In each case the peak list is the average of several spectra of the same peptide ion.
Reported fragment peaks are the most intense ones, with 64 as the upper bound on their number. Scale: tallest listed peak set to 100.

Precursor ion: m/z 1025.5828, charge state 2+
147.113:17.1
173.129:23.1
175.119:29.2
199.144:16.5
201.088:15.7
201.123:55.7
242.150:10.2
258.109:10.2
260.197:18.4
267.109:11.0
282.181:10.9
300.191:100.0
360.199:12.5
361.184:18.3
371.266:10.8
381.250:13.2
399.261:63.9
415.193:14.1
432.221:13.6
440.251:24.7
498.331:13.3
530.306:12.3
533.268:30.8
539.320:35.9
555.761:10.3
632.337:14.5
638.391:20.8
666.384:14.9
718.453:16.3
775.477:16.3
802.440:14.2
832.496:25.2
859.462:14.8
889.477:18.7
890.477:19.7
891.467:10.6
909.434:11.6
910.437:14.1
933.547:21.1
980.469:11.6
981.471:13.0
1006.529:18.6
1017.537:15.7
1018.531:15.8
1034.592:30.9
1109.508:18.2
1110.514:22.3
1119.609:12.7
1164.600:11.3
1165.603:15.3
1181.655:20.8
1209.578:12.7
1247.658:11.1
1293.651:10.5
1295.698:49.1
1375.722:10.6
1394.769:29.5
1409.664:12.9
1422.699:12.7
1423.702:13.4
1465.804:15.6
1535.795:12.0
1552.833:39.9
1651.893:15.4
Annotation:
mz,ion
147.11,y1
173.13,a2
199.14,internal VV
201.12,b2
260.20,y2
282.18,b3-H2O
300.19,b3
361.18,internal VNF
371.27,a4
381.25,b4-H2O
399.26,b4
432.22,internal AVNF
498.33,b5
638.39,b7-H2O
718.45,y6
775.48,y7
832.50,y8
933.55,y9
1034.59,y10
1181.66,y11
1295.70,y12
1394.77,y13
1465.80,y14
1535.80,y15-NH3
1552.83,y15
1651.89,y16
Interpretation: SIVVVSAVNFTTGGPFTILK
Certainty: 99%
Modified residues: none; Formula: C96H156N22O27; Monoisotopic mass: 2049.1510 Da; Intensity explained: 54%; Bonds covered: 15 of 19; Protein's organism: Escherichia coli; Order not shown by the fragments: S1-I2, P15-I18

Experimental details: The sample is from Escherichia coli. Peptides were fragmented with HCD.